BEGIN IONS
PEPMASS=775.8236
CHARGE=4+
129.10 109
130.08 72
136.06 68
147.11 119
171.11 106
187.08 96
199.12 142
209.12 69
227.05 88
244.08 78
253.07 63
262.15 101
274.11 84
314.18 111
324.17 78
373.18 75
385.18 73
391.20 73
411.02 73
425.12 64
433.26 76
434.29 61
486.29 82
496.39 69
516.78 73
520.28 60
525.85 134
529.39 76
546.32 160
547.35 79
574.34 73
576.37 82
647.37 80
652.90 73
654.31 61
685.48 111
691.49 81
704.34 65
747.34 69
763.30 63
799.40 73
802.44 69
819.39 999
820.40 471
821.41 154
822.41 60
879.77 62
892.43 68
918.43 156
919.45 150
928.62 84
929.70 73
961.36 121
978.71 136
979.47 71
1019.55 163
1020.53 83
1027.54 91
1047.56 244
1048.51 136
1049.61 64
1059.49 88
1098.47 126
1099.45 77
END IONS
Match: REFITGDVEPTDAESAWHS[+79.9663]ENEEEDK
Estimated probability: 0.75
Competing matches: REFITGDVEPTDAES[+79.9663]AWHSENEEEDK (0.15)
Positional isomers that this scan does not fully resolve.
Protein match: Nucleosome assembly protein 1-like 4 (Nap1l4, Q78ZA7)
Position in protein: 107-132
Peak labels, taking the likeliest candidate: 819.39 (b(7)), 820.40 (b(7) 13C), 1047.56 (b(9)), 1019.55 (a(9)), 546.32 (b(4)), 918.43 (b(8)), 1048.51 (b(9) 13C), 978.71 (y(16)²⁺ or y(17)-H3PO4²⁺), 1098.47 (y(9)-H3PO4), 961.36 (y(8)-H3PO4), 147.11 (y(1)), 685.48 (y(17)³⁺), 129.10 (a(1) or y(1)-H2O), 262.15 (y(2)), 1027.54 (y(17)²⁺), 1059.49 (y(8)), 928.62 (y(15)²⁺), 647.37 (b(5)), 244.08 (y(2)-H2O), 324.17 (b(5)²⁺), 1099.45 (y(9)-H3PO4 13C), 433.26 (b(3)), 373.18 (y(3)-H2O), 391.20 (y(3)), 802.44 (b(7)-NH3), 892.43 (y(7)), 704.34 (b(6)), 763.30 (y(6)), 520.28 (y(4))

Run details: The sample was sourced from Mus musculus. Mass spectrometer: Orbitrap Fusion Lumos. Fragment tolerance: 0.5 m/z.